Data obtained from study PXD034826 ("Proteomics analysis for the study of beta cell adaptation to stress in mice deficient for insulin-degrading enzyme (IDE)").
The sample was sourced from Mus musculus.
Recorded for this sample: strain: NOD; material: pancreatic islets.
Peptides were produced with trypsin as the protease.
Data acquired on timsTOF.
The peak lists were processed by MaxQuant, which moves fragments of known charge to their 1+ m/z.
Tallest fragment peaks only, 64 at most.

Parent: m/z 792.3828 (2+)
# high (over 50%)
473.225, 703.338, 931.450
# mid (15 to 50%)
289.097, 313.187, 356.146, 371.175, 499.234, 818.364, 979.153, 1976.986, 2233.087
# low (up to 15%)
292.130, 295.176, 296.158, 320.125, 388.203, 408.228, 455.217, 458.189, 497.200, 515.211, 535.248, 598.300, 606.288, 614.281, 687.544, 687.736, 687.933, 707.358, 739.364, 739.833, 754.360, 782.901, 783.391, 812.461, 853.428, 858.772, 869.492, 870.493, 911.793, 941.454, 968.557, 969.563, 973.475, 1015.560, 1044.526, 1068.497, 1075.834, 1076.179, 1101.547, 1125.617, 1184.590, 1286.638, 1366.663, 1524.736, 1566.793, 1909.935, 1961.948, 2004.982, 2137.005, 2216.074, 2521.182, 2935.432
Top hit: not identified
Precursor neutral mass: 1582.751 Da